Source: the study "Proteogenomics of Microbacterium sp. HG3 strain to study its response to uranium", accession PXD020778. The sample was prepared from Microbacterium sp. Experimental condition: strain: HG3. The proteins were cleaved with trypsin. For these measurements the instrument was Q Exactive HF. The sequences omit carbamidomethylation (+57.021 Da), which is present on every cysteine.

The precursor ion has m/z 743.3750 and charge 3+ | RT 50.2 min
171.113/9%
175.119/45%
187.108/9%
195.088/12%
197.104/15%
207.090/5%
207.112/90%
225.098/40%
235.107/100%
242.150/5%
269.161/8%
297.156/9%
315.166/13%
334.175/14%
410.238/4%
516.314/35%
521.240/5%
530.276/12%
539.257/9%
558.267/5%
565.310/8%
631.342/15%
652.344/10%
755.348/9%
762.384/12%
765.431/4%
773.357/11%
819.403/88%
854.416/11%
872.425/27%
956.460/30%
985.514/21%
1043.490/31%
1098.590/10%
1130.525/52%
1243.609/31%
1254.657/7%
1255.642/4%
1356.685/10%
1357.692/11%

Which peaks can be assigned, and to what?
y1 at 175.119 | y4 at 516.314 | y5 at 631.342 | y6 at 762.384 | y7 at 819.403 | y8 at 956.460 | y9 at 1043.490 | y10 at 1130.525 | y11 at 1243.609 | y12 at 1356.685 | b2 at 235.107 | b3 at 334.175 | b5 at 558.267 | b8 at 773.357 | b9 at 872.425 | b10 at 985.514 | b11 at 1098.590 | b8-H2O at 755.348 | b9-H2O at 854.416 | b13-H2O at 1254.657 | a2 at 207.112 | int VS at 187.108 | int HG at 195.088 | int SH-CO at 197.104 | int SH at 225.098 | int GGTV at 315.166 | y12 M+1 at 1357.692

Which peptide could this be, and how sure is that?
AYVSHGGTVILSSHGMDLVER
Estimated probability: 0.99

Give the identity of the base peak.
At m/z 235.107 the ion is b2, which denotes the first 2 residues (AY), charge 1+.

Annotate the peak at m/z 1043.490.
The ion y9 accounts for m/z 1043.490: the last 9 residues (SHGMDLVER), charge 1+.

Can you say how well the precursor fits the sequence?
With a calculated m/z of 743.3758, the error comes to -1.1 ppm.